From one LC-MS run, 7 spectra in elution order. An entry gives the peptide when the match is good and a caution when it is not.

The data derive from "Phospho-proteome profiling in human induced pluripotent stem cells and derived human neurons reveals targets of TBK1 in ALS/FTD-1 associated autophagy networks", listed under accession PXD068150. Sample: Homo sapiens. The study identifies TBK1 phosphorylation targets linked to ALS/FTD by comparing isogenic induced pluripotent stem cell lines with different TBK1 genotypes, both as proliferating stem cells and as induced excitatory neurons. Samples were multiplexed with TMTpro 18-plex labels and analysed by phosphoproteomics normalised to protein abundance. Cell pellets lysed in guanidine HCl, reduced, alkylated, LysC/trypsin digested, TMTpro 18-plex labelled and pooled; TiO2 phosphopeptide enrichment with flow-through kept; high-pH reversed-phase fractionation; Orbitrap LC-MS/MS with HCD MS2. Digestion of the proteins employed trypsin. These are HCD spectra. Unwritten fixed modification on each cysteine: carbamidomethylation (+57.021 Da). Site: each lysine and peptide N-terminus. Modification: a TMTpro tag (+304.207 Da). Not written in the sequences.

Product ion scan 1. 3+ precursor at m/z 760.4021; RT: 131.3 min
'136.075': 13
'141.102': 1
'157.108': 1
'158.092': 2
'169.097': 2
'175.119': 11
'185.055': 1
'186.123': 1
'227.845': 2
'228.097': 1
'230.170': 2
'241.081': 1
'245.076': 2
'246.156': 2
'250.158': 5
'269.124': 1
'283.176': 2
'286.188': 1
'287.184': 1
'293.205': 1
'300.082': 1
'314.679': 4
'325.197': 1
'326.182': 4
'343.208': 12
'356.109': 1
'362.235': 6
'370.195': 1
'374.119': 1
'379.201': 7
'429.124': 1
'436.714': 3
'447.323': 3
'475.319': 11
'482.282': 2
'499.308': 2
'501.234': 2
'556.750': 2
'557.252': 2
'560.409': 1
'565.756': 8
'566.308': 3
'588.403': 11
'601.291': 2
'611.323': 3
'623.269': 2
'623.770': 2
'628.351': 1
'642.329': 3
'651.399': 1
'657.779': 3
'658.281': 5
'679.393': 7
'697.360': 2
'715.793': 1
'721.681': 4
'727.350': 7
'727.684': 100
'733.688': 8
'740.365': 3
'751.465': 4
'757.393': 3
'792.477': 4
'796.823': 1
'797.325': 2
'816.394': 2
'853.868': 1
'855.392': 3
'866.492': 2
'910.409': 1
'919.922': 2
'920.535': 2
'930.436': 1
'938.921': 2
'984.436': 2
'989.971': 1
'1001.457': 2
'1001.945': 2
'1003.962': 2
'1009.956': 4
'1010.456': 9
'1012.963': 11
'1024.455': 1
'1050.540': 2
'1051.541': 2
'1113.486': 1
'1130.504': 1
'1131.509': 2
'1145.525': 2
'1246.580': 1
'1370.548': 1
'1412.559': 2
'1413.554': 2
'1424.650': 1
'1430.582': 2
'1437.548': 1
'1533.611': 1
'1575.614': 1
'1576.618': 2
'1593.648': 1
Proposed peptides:
1) SSSLIQLTSQNSSPNQQR	fairly high, 90%
Precursor error: +0.3 ppm; Share of listed intensity explained: 10%; Cleavages seen: 10 of 17; Organism: Homo sapiens
Interpreted peaks: 157.108 y1-18; 158.092 y1-17; 175.119 y1; 566.308 b3; 642.329 y5; 651.399 a4; 679.393 b4; 792.477 b5; 816.394 y7; 920.535 b6; 930.436 y8; 1145.525 y10; 1246.580 y11

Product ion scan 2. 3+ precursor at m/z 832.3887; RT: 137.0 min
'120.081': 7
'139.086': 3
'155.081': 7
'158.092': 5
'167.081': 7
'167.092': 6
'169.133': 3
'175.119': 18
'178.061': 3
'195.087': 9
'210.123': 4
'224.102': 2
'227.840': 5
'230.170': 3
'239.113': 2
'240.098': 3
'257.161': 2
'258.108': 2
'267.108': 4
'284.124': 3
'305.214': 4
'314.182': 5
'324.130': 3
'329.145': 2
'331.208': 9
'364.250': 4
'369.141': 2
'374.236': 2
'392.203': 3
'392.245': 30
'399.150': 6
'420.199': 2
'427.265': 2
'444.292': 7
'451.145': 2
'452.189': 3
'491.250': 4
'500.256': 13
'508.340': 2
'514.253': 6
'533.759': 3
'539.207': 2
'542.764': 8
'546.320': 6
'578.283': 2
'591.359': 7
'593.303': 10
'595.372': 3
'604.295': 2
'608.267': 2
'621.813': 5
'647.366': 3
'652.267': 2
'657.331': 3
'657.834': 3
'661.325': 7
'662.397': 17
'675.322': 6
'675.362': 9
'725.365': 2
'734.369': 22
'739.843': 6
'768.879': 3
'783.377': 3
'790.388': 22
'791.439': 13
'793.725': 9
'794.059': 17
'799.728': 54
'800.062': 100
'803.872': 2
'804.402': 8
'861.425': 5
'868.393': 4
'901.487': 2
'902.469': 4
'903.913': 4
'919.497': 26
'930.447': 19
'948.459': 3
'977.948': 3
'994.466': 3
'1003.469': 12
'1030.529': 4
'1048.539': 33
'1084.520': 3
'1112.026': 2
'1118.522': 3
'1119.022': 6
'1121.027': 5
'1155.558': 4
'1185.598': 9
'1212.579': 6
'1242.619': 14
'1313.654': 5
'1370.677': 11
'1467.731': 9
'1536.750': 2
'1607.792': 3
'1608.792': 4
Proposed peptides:
1) SPGEDAS(ph)PGAGHEQEAFLGVR	high, 99%
Precursor error: -0.3 ppm; Share of listed intensity explained: 81%; Cleavages seen: 18 of 20; Organism: Homo sapiens
Interpreted peaks: 120.081 F immonium; 155.081 PG internal; 158.092 y1-17; 167.092 GH-28 internal; 175.119 y1; 195.087 GH internal; 239.113 HE-28 internal; 240.098 EQ-18 internal; 257.161 y2-17; 258.108 EQ internal; 267.108 HE internal; 284.124 PGE internal; 305.214 whole tag; 314.182 y3-17; 324.130 GHE internal; 329.145 QEA internal; 331.208 y3; 364.250 a1; 392.245 b1; 399.150 PGED internal; 420.199 PGAGH internal; 427.265 y4-17; 444.292 y4; 452.189 GHEQ internal; 546.320 b3; 591.359 y5; 593.303 y10^2; 621.813 y11^2; 647.366 a4; 657.331 y12^2; 657.834 y12^2 13C; 662.397 y6; 675.322 b12-98^2; 675.362 b4; 725.365 y14-18^2; 734.369 y14^2; 739.843 b13-98^2; 768.879 y15-98^2; 790.388 b5; 791.439 y7; 799.728 p-98^3; 800.062 p-98^3 13C; 803.872 b14-98^2; 804.402 y16-98^2; 861.425 b6; 868.393 b15-98^2; 901.487 y8-18; 902.469 y8-17; 903.913 b16-98^2; 919.497 y8; 930.447 b7-98; 1003.469 y20-98^2; 1030.529 y9-18; 1048.539 y9; 1084.520 b9-98; 1112.026 b20-98^2; 1155.558 b10-98; 1185.598 y10; 1212.579 b11-98; 1242.619 y11; 1313.654 y12; 1370.677 y13; 1467.731 y14; 1536.750 y15-98; 1607.792 y16-98; 1608.792 y16-98 13C

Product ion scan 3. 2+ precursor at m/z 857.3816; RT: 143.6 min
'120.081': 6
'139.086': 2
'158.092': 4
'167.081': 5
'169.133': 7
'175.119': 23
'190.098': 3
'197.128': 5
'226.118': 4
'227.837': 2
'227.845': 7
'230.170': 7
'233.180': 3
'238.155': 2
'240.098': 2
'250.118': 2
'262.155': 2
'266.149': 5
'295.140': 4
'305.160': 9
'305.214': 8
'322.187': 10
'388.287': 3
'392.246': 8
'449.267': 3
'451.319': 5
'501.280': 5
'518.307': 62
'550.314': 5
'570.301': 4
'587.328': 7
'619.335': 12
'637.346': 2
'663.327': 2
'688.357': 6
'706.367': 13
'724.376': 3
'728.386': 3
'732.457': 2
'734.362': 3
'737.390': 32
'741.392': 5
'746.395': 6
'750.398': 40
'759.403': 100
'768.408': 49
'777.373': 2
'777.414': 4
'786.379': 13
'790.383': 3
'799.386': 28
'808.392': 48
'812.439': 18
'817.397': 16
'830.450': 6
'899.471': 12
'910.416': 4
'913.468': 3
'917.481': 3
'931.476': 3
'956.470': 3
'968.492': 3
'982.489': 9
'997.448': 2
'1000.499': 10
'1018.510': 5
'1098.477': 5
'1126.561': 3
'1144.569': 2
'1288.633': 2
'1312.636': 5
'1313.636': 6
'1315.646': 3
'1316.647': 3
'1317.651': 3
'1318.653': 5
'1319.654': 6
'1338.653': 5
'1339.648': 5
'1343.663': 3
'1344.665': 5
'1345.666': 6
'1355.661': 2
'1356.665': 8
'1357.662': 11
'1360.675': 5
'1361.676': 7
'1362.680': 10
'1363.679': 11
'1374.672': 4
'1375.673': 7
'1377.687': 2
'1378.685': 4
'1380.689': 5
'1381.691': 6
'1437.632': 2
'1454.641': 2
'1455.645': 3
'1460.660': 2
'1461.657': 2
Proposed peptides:
1) SGTS(ph)SPQS(ph)PVFR	fairly high, 85%
2) SGTSS(ph)PQS(ph)PVFR	very low, 10%
Too few site-determining ions to place the modification firmly.
Precursor error: -0.6 ppm; Share of listed intensity explained: 31%; Cleavages seen: 8 of 11; Organism: Homo sapiens
Interpreted peaks (best match): 120.081 F immonium; 158.092 y1-17; 175.119 y1; 305.160 y2-17; 305.214 whole tag; 322.187 y2; 392.246 b1; 449.267 b2; 501.280 y4-17; 518.307 y4; 550.314 b3; 587.328 y5-98; 619.335 b4-98; 706.367 b5-98; 808.392 p-98^2; 812.439 y7-98; 899.471 y8-98; 910.416 y7; 931.476 b7-98; 997.448 y8; 1098.477 b8-98

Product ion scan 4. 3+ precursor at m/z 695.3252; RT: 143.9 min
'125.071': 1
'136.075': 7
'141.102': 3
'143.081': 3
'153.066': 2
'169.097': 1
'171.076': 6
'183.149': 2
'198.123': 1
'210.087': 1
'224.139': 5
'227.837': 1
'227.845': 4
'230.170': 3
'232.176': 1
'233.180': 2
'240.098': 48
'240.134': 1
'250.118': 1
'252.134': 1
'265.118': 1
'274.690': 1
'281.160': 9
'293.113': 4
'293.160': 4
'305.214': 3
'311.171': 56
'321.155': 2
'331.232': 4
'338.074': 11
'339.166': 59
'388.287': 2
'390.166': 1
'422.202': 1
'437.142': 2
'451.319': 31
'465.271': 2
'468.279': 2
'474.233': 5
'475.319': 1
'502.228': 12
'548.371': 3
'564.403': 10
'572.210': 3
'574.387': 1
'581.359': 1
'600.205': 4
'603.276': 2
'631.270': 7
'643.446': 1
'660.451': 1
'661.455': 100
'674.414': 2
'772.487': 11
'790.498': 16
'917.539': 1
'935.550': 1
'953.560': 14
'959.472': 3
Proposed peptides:
1) GLGGS(ph)DGEPASGS(ph)PK	low, 60%
2) GLGGS(ph)DGEPAS(ph)GSPK	very low, 25%
Too few site-determining ions to place the modification firmly.
Organism: Homo sapiens
Interpreted peaks (best match): 274.690 y2^2; 305.214 whole tag; 451.319 y1; 465.271 y7-98^2; 475.319 b2; 548.371 y2; 674.414 y4-98; 959.472 b8-98

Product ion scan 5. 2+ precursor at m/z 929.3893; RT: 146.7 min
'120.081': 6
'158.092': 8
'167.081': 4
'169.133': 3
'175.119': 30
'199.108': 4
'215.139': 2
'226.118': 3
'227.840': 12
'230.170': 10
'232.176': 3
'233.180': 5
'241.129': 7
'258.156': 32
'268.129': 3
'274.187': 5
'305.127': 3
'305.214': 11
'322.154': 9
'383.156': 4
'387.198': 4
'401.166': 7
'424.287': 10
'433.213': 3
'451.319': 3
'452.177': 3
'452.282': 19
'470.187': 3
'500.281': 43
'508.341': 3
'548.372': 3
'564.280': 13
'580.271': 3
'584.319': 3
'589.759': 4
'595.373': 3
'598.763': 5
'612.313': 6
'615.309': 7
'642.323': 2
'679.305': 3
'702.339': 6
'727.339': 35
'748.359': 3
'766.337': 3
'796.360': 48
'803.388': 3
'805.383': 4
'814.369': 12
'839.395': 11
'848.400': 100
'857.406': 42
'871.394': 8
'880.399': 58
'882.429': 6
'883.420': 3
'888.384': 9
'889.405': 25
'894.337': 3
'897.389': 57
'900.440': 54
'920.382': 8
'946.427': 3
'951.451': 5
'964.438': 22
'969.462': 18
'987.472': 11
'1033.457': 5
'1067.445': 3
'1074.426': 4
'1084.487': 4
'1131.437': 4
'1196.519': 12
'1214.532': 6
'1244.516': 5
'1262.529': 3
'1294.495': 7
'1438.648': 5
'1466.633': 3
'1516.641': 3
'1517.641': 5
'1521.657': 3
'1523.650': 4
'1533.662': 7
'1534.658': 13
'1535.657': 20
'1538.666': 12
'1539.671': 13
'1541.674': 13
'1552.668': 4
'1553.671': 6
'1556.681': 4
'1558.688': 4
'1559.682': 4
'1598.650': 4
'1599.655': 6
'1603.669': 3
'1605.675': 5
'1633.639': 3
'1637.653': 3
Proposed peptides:
1) FCDS(ph)PTSDLEM(ox)R	high, 99%
Precursor error: -0.3 ppm; Share of listed intensity explained: 52%; Cleavages seen: 9 of 11; Organism: Homo sapiens
Interpreted peaks: 120.081 F immonium; 158.092 y1-17; 175.119 y1; 258.156 y2-64; 305.127 y2-17; 305.214 whole tag; 322.154 y2; 387.198 y3-64; 401.166 PTSD internal; 424.287 a1; 452.282 b1; 500.281 y4-64; 564.280 y4; 584.319 a2; 612.313 b2; 615.309 y5-64; 679.305 y5; 702.339 y6-64; 727.339 b3; 766.337 y6; 796.360 b4-98; 803.388 y7-64; 880.399 p-98^2; 894.337 b4; 897.389 p-64^2; 900.440 y8-64; 920.382 p-18^2; 946.427 y8-18; 964.438 y8; 1033.457 y9-98; 1067.445 y9-64; 1074.426 b6-18; 1131.437 y9; 1196.519 b8-98; 1294.495 b8; 1438.648 b10-98

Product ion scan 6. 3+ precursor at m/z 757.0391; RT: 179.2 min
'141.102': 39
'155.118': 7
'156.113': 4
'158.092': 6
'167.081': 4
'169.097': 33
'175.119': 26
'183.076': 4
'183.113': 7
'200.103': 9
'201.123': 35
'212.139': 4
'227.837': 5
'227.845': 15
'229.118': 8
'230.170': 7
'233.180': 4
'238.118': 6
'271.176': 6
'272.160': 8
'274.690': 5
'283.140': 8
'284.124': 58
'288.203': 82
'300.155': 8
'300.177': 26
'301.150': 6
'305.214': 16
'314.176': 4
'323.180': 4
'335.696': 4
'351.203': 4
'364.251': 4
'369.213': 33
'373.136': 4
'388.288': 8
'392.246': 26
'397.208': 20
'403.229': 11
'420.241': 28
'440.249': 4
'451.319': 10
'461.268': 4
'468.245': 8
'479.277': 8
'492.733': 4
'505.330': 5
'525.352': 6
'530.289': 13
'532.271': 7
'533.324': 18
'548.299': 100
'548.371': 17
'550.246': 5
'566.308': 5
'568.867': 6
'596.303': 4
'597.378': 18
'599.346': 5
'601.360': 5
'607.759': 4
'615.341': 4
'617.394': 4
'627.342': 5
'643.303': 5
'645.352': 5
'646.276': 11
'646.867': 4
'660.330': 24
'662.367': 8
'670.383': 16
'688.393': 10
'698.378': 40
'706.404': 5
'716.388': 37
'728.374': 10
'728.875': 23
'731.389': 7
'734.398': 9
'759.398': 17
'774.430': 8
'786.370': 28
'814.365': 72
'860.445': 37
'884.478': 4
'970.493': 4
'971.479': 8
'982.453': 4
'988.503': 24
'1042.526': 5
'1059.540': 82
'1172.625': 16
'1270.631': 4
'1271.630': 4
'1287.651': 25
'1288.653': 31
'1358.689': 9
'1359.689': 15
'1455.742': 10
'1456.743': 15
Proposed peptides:
1) SSS(ph)PAPADIAQTVQEDLR	fairly high, 95%
Precursor error: -0.2 ppm; Share of listed intensity explained: 69%; Cleavages seen: 16 of 17; Organism: Homo sapiens
Interpreted peaks: 141.102 PA-28 internal; 158.092 y1-17; 169.097 PA internal; 175.119 y1; 183.113 TV-18 internal; 200.103 AQ internal; 201.123 TV internal; 229.118 DI internal; 271.176 y2-17; 283.140 AQT-18 internal; 284.124 PAD internal; 288.203 y2; 300.155 ADI internal; 301.150 AQT internal; 305.214 whole tag; 364.251 a1; 373.136 QED internal; 392.246 b1; 397.208 PADI internal; 403.229 y3; 461.268 b2-18; 468.245 PADIA internal; 479.277 b2; 532.271 y4; 548.299 b3-98; 596.303 PADIAQ internal; 643.303 y5-17; 645.352 b4-98; 646.276 b3; 660.330 y5; 716.388 b5-98; 728.374 y13^2; 759.398 y6; 786.370 a5; 814.365 b5; 860.445 y7; 884.478 b7-98; 970.493 y8-18; 971.479 y8-17; 982.453 b7; 988.503 y8; 1059.540 y9; 1172.625 y10; 1270.631 y11-17; 1271.630 y11-17 13C; 1287.651 y11; 1288.653 y11 13C; 1358.689 y12; 1455.742 y13; 1456.743 y13 13C

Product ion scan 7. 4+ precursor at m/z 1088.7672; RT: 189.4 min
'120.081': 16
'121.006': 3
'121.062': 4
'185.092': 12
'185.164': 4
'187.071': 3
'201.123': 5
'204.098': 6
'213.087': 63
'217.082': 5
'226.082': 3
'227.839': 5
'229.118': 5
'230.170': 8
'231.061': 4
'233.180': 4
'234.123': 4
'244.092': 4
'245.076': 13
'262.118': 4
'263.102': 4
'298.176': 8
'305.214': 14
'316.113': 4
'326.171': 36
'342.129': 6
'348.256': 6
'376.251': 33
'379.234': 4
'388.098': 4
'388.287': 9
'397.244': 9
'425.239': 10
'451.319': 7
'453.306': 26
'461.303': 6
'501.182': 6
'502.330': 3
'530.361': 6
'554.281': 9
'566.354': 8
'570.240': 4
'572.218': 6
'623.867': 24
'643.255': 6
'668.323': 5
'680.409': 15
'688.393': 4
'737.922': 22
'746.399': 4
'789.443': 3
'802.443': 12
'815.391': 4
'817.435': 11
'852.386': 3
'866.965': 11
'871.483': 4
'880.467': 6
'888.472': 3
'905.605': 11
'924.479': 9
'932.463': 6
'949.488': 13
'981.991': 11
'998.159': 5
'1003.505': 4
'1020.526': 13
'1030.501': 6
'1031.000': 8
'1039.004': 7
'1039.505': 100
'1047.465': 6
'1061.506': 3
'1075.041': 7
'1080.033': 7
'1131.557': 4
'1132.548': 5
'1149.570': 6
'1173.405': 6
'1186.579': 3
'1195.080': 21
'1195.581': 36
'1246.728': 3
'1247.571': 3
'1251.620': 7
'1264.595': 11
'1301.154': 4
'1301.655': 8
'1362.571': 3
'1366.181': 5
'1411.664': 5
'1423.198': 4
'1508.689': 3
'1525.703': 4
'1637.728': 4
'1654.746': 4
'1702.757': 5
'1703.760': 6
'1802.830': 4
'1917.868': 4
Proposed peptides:
1) APKPEDIDEEDDDVPDLVENFDEAS(ph)KNEAN	high, 99%
Precursor error: +0.8 ppm; Share of listed intensity explained: 69%; Cleavages seen: 15 of 29; Organism: Homo sapiens
Interpreted peaks: 120.081 F immonium; 185.092 PD-28 internal; 187.071 y2-17; 201.123 DI-28 internal; 204.098 y2; 213.087 PD internal; 217.082 ED-28 internal; 226.082 EN-18 internal; 229.118 DI internal; 231.061 DD internal; 234.123 NF-28 internal; 244.092 EN internal; 245.076 ED internal; 262.118 NF internal; 263.102 FD internal; 305.214 whole tag; 316.113 y3-17; 326.171 PDL internal; 342.129 PED internal; 348.256 a1; 376.251 b1; 425.239 VPDL internal; 453.306 b3^2; 530.361 PK internal; 554.281 PDLVE internal; 566.354 b5^2; 570.240 PEDID internal; 623.867 b6^2; 668.323 PDLVEN internal; 680.409 b7^2; 737.922 b8^2; 802.443 b9^2; 866.965 b10^2; 871.483 PKPED internal; 905.605 b3; 924.479 b11^2; 981.991 b12^2; 1030.501 b13-18^2; 1031.000 b13-17^2; 1039.505 b13^2; 1080.033 b14-18^2; 1195.080 b16^2; 1195.581 b16^2 13C; 1246.728 b6; 1251.620 b17^2; 1301.154 b18^2; 1301.655 b18^2 13C